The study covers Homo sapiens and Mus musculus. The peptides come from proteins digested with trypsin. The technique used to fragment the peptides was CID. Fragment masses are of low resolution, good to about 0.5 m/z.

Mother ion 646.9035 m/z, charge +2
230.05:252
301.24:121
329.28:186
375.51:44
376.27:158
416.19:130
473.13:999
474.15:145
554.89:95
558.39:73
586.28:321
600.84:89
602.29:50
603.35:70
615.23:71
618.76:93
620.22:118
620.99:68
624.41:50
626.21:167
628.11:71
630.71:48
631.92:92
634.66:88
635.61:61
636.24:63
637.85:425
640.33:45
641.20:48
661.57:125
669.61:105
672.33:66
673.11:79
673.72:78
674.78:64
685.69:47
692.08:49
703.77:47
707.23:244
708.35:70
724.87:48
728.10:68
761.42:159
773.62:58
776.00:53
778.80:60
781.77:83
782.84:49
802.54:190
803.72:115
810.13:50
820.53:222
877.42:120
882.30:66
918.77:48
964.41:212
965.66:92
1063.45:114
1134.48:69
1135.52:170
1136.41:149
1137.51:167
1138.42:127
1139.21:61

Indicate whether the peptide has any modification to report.
Yes. The peptide carries the following: a TMT 6/10/11-plex tag on the N-terminus and a TMT 6/10/11-plex tag on K8.

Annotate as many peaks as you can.
y1 +K[+229.1629] at 376.27, y3 +FP at 620.22, y4 +S at 707.23, y6 +GI at 877.42, y7 +S at 964.41, b1 +[+229.1629]-V at 329.28, b2 +S at 416.19, b4 +GI at 586.28, y3-H2O at 602.29, y3-NH3 at 603.35, a1 at 301.24, b3 or y2 at 473.13, b6-H2O or y5-H2O at 802.54, y5 or b6 at 820.53, prec-H2O 2+ at 637.85, y4 M+1 at 708.35

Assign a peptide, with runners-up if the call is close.
[+229.1629]-VSGISFPK[+229.1629]
Chance of being right: 0.99

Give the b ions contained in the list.
b1, b2 and b4.

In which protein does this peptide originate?
Threonine--tRNA ligase, mitochondrial (Tars2, Q3UQ84, Mus musculus), residues 281 to 288.